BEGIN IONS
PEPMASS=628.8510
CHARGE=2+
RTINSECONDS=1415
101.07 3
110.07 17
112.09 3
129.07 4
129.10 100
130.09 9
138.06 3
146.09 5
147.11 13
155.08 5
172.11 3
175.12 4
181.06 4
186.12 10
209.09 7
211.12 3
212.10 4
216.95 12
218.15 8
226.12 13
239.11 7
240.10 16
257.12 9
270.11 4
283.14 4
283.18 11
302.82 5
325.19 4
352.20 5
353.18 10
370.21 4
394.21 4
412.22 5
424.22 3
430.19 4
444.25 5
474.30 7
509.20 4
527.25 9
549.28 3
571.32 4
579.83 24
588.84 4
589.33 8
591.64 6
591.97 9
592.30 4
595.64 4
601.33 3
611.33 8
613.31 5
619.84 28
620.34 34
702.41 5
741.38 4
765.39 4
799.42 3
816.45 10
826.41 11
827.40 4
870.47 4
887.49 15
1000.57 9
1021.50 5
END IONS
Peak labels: 101.07 is a1 | 129.10 is y1-H2O | 130.09 is y1-NH3 | 147.11 is y1 | 218.15 is y2 | 239.11 is b2-H2O | 240.10 is b2-NH3 | 257.12 is b2 | 352.20 is b3-H2O | 353.18 is b3-NH3 | 370.21 is b3 | 424.22 is b4-NH3 | 444.25 is y8++ | 474.30 is y4 | 571.32 is y5-H2O | 589.33 is y5 | 619.84 is parent-H2O++ | 620.34 is parent-NH3++ | 702.41 is y6 | 765.39 is b7-H2O | 799.42 is y7-NH3 | 816.45 is y7 | 870.47 is y8-NH3 | 887.49 is y8 | 1000.57 is y9
Peptide call: QQIANLDKQAK (prob. 99%)
Molecular formula: C53H93N17O18
Intensity explained: 57%
Cleavages seen: 8 of 10
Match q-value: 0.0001
From protein: Ubiquitin carboxyl-terminal hydrolase 39 (Usp39, Q3TIX9)
Position in protein: 199-209
Stretches of unproven order: K8-Q9

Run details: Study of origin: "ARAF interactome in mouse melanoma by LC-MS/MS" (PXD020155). Organism: Mus musculus. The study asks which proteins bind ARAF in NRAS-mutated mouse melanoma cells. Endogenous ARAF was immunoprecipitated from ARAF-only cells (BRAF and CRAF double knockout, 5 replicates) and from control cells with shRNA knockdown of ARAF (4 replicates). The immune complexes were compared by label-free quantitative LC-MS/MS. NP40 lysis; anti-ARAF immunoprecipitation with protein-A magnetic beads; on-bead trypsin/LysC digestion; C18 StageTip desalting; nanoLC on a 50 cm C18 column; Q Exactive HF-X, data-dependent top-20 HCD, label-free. The sample: strain: NRAS-mutated mouse melanoma cells; material: cultured melanoma cells; medium: HAM F-12 with 10% fetal bovine serum; extract: anti-ARAF immunoprecipitation, on-bead tryptic digest. The proteins were cleaved with trypsin. Note that the data were acquired on Q Exactive HF-X with HCD fragmentation.